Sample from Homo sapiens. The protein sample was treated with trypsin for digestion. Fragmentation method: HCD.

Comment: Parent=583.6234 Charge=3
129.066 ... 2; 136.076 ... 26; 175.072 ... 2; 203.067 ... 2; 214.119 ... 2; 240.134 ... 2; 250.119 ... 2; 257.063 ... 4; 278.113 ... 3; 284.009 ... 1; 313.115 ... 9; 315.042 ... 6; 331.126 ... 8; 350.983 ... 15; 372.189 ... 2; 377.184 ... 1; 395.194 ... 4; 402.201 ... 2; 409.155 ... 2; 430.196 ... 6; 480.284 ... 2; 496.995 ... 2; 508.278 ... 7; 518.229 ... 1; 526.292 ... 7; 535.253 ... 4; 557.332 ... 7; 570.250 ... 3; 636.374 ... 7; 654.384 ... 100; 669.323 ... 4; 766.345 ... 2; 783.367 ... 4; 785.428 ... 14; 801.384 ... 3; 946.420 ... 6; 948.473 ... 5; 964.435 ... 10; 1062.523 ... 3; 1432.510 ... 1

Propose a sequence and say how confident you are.
DSQVGTVNYMPPEAIK
How sure: very strong
Close rivals: none found

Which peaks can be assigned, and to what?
{"654.384": "y(6)", "136.076": "imm Y", "785.428": "y(7)", "964.435": "b(9)", "313.115": "b(3)-H2O", "331.126": "b(3)", "636.374": "y(6)-H2O", "557.332": "y(5)", "508.278": "internal PPEAI", "946.420": "b(9)-H2O", "430.196": "b(4)", "948.473": "y(8)", "669.323": "b(7)-H2O", "783.367": "b(8)-H2O", "395.194": "internal PPEA", "801.384": "b(8)", "278.113": "internal NY", "570.250": "b(6)-H2O", "1062.523": "y(9)", "214.119": "internal VN", "250.119": "internal NY-CO", "372.189": "internal SQVG", "203.067": "b(2)", "409.155": "internal NYM", "402.201": "a(4)", "175.072": "a(2)", "377.184": "internal VNY"}

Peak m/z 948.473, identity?
m/z: 948.473 | Ion: y(8) | Description: the last 8 residues (YMPPEAIK), charge 1+

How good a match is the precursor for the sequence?
The computed m/z is 583.6223; the error is therefore +1.9 ppm.

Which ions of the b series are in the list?
b2, b3, b4, b8 and b9.

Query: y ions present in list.
y5, y6, y7, y8 and y9.